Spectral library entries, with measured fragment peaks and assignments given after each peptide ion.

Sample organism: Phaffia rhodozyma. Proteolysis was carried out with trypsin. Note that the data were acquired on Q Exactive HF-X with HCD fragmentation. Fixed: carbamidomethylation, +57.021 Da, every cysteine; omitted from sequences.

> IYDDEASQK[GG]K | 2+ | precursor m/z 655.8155
110.071 ... 36
129.102 ... 53 = y1-18
130.086 ... 33 = y1-17
136.076 ... 693 = Y immonium
147.112 ... 63 = y1
159.076 ... 34 = internal-AS
171.076 ... 41
175.119 ... 164
198.087 ... 43
217.532 ... 46
231.061 ... 43 = internal-DD
245.076 ... 44 = internal-DE
249.160 ... 999 = a2
251.102 ... 42 = internal-YD-28
277.154 ... 194 = b2
279.097 ... 94 = internal-YD
289.129 ... 33
290.131 ... 42
301.099 ... 35
316.113 ... 41 = internal-DEA
317.124 ... 57
318.127 ... 62
321.155 ... 38
322.159 ... 42
354.176 ... 48
360.103 ... 63 = internal-DDE
380.203 ... 43
389.250 ... 208 = y2
392.182 ... 96 = b3
394.125 ... 96 = internal-YDD
414.234 ... 111
431.142 ... 36 = internal-DDEA
458.234 ... 63 = internal-SQK[GG]
499.297 ... 33 = y3-18
500.281 ... 54 = y3-17
507.208 ... 36 = b4
517.310 ... 76 = y3
523.168 ... 35 = internal-YDDE
529.270 ... 34 = internal-ASQK[GG]
543.286 ... 49
577.516 ... 34
594.202 ... 46
598.798 ... 51
599.271 ... 95 = y9^2+
604.341 ... 339 = y4
637.290 ... 71
638.274 ... 187
638.358 ... 51
675.378 ... 324 = y5
713.126 ... 34
723.376 ... 48
786.408 ... 41 = y6-18
804.421 ... 140 = y6
888.367 ... 47
902.074 ... 33
902.423 ... 54 = y7-17
904.306 ... 33
919.449 ... 253 = y7
1016.464 ... 103 = y8-18
1017.452 ... 50 = y8-17
1034.475 ... 791 = y8
1179.522 ... 47 = y9-18
1181.814 ... 33
1197.538 ... 244 = y9
Assignment confidence: almost certain

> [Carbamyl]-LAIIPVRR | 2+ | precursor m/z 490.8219
110.071 ... 340
120.081 ... 941
129.102 ... 281 = a1
133.086 ... 90
136.076 ... 84
140.143 ... 79
143.118 ... 132
157.097 ... 266 = b1
159.112 ... 287
173.128 ... 239
175.119 ... 999 = y1
184.073 ... 99
185.165 ... 836
187.108 ... 93
187.144 ... 86
199.180 ... 151
201.123 ... 182
213.160 ... 310
217.146 ... 110
221.128 ... 396
223.155 ... 109
228.134 ... 734 = b2
233.165 ... 468
242.150 ... 110
249.123 ... 428
251.150 ... 90
261.160 ... 151
263.102 ... 92
264.174 ... 220 = y4^2+
290.146 ... 132
308.172 ... 132
313.223 ... 121 = a3
320.716 ... 97 = y5^2+
341.218 ... 370 = b3
377.258 ... 96 = y6^2+
402.982 ... 100
403.229 ... 207
412.777 ... 171 = y7^2+
420.992 ... 416
469.319 ... 656
475.238 ... 137
482.309 ... 183 = precursor-17^2+
504.277 ... 541
510.314 ... 256 = y4-17
527.341 ... 721 = y4
554.240 ... 211
567.270 ... 97
606.283 ... 93
623.395 ... 100 = y5-17
640.425 ... 213 = y5
648.356 ... 78
667.322 ... 120
674.381 ... 168
680.355 ... 80
693.312 ... 227
712.775 ... 83
731.406 ... 159
779.424 ... 77
780.348 ... 263
806.524 ... 81 = b7
853.386 ... 109
881.392 ... 244
904.544 ... 83
996.421 ... 336
Assignment confidence: highly likely

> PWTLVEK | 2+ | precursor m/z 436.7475
125.071 ... 613
129.102 ... 362 = y1-18
130.065 ... 102
130.086 ... 346 = y1-17
147.113 ... 524 = y1
155.081 ... 27
159.092 ... 244 = W immonium
170.060 ... 21
185.165 ... 78 = internal-LV-28
187.086 ... 49
187.144 ... 87 = internal-TL-28
201.123 ... 24 = internal-VE-28
213.159 ... 55 = internal-LV
215.139 ... 279 = internal-TL
222.124 ... 25
229.118 ... 86 = internal-VE
240.134 ... 173
241.118 ... 23
256.131 ... 40
256.144 ... 870 = a2
258.145 ... 432 = y2-18
260.139 ... 22 = internal-WT-28
268.129 ... 34
270.124 ... 89 = internal-WT-18
276.155 ... 436 = y2
284.139 ... 641 = b2
288.133 ... 101 = internal-WT
296.197 ... 22 = internal-TLV-18
314.207 ... 184 = internal-TLV
341.160 ... 33
342.203 ... 30 = internal-LVE
363.213 ... 23
367.176 ... 141 = b3-18
375.223 ... 449 = y3
379.706 ... 36 = y6-17^2+
383.207 ... 231 = internal-WTL-18
385.186 ... 344 = b3
401.218 ... 141 = internal-WTL
415.255 ... 24
425.238 ... 22
427.741 ... 133 = precursor-18^2+
443.250 ... 97 = internal-TLVE
451.265 ... 36
452.265 ... 43
454.244 ... 30
470.272 ... 57 = a4
472.292 ... 62
480.260 ... 132 = b4-18
488.308 ... 217 = y4
498.270 ... 228 = b4
500.287 ... 88 = internal-WTLV
569.345 ... 49 = a5
571.346 ... 44 = y5-18
579.329 ... 42 = b5-18
589.355 ... 999 = y5
597.339 ... 86 = b5
611.319 ... 33
614.329 ... 25
629.328 ... 41
659.407 ... 24
708.368 ... 22 = b6-18
725.417 ... 25
757.424 ... 118 = y6-18
775.434 ... 962 = y6
Assignment confidence: almost certain

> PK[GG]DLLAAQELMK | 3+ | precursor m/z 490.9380
110.072 ... 254
115.087 ... 182
118.069 ... 256
120.081 ... 589
129.102 ... 594 = y1-18
130.086 ... 294 = y1-17
133.086 ... 372
136.076 ... 257
147.113 ... 295 = y1
159.092 ... 236
171.113 ... 125
173.129 ... 199
175.119 ... 336
177.112 ... 224
187.144 ... 120
200.103 ... 134
201.123 ... 145
218.258 ... 198
251.059 ... 129
253.075 ... 662
256.877 ... 115
260.140 ... 157
262.148 ... 118
270.661 ... 140
278.154 ... 165 = y2
281.070 ... 569
288.134 ... 247
304.692 ... 149
327.202 ... 633
342.753 ... 134
351.718 ... 241
375.198 ... 126
376.202 ... 128
391.236 ... 190 = y3
402.982 ... 194
419.995 ... 175
420.992 ... 999
455.225 ... 142 = b3
458.309 ... 144
477.764 ... 130
520.280 ... 136 = y4
540.313 ... 121 = a4
561.320 ... 154
568.308 ... 716 = b4
577.122 ... 123
600.344 ... 116
605.376 ... 235
606.346 ... 119
631.309 ... 213 = y5-17
648.338 ... 242 = y5
681.393 ... 435 = b5
682.349 ... 117
694.350 ... 150
702.429 ... 925
712.862 ... 140
719.375 ... 358 = y6
752.428 ... 259 = b6
790.412 ... 324 = y7
879.443 ... 125
902.083 ... 189
903.523 ... 126
1177.859 ... 123
1181.236 ... 135
1181.789 ... 146
Assignment confidence: almost certain

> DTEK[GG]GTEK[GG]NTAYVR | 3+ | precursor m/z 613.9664
129.102 ... 49
141.102 ... 24
144.066 ... 82
148.060 ... 94
159.076 ... 27 = internal-GT
171.076 ... 83
175.119 ... 105 = y1
189.087 ... 151 = a2
199.071 ... 85 = b2-18
217.082 ... 117 = b2
221.128 ... 28
225.098 ... 157
233.128 ... 34
235.092 ... 175
239.114 ... 26
241.092 ... 32
249.123 ... 46
251.139 ... 221
261.123 ... 90
261.155 ... 57
269.150 ... 85
274.187 ... 46 = y2
279.134 ... 194
297.142 ... 41
300.119 ... 33
301.059 ... 25
315.166 ... 24
318.129 ... 999 = a3
328.114 ... 56 = b3-18
342.212 ... 24
354.178 ... 32 = internal-EK[GG]-18
355.069 ... 23
356.070 ... 33
357.067 ... 96
359.065 ... 51
372.187 ... 38 = internal-EK[GG]
388.161 ... 49
428.717 ... 36
429.218 ... 40
437.250 ... 151 = y3
483.261 ... 31 = y7^2+
508.287 ... 166 = y4
530.257 ... 35 = internal-TEK[GG]G
538.777 ... 27 = y8-18^2+
564.278 ... 24
583.281 ... 24
588.263 ... 34 = b4
604.787 ... 96
609.336 ... 151 = y5
617.811 ... 33 = y10-18^2+
626.818 ... 22 = y10^2+
687.321 ... 25
706.355 ... 26 = y6-17
723.378 ... 215 = y6
739.377 ... 24 = y11-17^2+
747.886 ... 50 = y11^2+
768.367 ... 26
772.395 ... 26
803.401 ... 26 = y12-18^2+
856.431 ... 56
921.419 ... 43
965.519 ... 44 = y7
992.458 ... 45
1604.924 ... 23
Assignment confidence: highly likely